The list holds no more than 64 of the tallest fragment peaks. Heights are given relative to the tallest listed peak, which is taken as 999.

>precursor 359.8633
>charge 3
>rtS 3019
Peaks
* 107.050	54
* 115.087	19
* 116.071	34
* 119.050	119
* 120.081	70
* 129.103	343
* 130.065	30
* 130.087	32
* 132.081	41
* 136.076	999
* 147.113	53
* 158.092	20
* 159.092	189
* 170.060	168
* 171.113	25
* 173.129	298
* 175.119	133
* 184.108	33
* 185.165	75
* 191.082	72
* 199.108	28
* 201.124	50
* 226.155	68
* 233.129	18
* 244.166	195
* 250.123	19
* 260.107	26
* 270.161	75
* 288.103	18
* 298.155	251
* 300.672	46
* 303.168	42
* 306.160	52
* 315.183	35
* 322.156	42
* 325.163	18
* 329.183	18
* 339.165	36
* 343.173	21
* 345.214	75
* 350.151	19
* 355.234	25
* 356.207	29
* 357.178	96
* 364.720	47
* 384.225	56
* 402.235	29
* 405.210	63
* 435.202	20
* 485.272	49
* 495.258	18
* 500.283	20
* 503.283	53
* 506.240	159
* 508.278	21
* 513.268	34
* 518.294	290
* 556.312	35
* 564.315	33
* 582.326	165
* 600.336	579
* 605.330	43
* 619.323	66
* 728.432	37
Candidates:
1) YWKPTGTPK [0.99]
Chemical formula: C52H76N12O13 | Intensity explained: 56% | Cleavages seen: 7 of 8 | Source protein: Monoglyceride lipase (MGLL, Q99685) | Location: 34-42
Fragment annotation: {"129.103": "y1-H2O", "130.087": "y1-NH3", "136.076": "Imm-Y", "147.113": "y1", "159.092": "Imm-W", "171.113": "int(PT-CO)", "199.108": "int(PT)", "226.155": "y2-H2O", "244.166": "y2", "300.672": "y6^2", "315.183": "int(WK)", "322.156": "a2", "345.214": "y3", "350.151": "b2", "356.207": "y7-NH3^2", "357.178": "int(PTGT)", "364.720": "y7^2", "384.225": "y4-H2O", "402.235": "y4", "485.272": "y5-H2O", "503.283": "y5", "582.326": "y6-H2O", "600.336": "y6", "728.432": "y7"}

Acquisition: organism=Homo sapiens. Conditions of this sample: material: stimulated saliva; extract: LysC and trypsin digest; method: nano-LC C18 reversed phase, Q Exactive HF, top12 DDA HCD. Digestion enzyme: trypsin. Precursors were fragmented using HCD.